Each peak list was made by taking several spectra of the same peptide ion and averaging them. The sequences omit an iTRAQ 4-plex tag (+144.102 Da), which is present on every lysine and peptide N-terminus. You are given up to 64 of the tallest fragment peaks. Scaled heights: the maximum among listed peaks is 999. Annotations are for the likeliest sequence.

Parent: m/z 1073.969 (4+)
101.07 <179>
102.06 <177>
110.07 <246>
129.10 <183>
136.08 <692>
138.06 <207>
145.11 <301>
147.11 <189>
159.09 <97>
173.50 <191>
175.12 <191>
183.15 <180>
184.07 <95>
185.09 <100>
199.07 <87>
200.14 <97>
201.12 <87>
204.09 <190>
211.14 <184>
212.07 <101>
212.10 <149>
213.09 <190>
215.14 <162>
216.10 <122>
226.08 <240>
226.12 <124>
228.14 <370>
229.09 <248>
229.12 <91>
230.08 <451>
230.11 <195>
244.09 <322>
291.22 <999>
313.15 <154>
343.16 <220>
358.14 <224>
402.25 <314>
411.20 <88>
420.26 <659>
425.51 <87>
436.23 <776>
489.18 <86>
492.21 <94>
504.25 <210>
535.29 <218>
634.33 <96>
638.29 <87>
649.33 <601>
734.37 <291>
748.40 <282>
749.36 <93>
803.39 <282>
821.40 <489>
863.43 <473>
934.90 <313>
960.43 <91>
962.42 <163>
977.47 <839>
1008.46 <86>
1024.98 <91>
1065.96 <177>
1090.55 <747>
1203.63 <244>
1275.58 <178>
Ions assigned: 291.22 -> y1 +K | 420.26 -> y2 +E | 535.29 -> y3 +D | 649.33 -> y4 +N | 748.40 -> y5 +V | 863.43 -> y6 +D | 977.47 -> y7 +N | 1090.55 -> y8 +I | 1203.63 -> y9 +I | 436.23 -> b2 +YQ | 734.37 -> b5 +PSN | 821.40 -> b6 +S | 1275.58 -> b10 | 402.25 -> y2-H2O | 803.39 -> b6-H2O | 185.09 -> PS internal | 200.14 -> IN-CO internal | 201.12 -> DI-CO internal | 216.10 -> EN-CO internal | 226.08 -> EN-H2O internal | 226.12 -> QP internal | 228.14 -> IN internal | 229.09 -> NN internal | 229.12 -> DI internal | 230.08 -> ND internal | 244.09 -> EN internal | 313.15 -> QPS internal | 343.16 -> DIN internal | 358.14 -> ENN internal | 101.07 -> Q immonium | 102.06 -> E immonium | 136.08 -> Y immonium | 145.11 -> tag ion
What it could be:
- YQPSNSPENNFNDMNNMDTDINENM(+15.99)IINDVNDEK 60%
- YQPSNSPENNFNDM(+15.99)NNMDTDINENMIINDVNDEK 15%
- YQPSNSPENNFNDMNNM(+15.99)DTDINENMIINDVNDEK 15%
The fragments leave the site open.

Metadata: Material from Plasmodium falciparum was analysed. These are HCD spectra.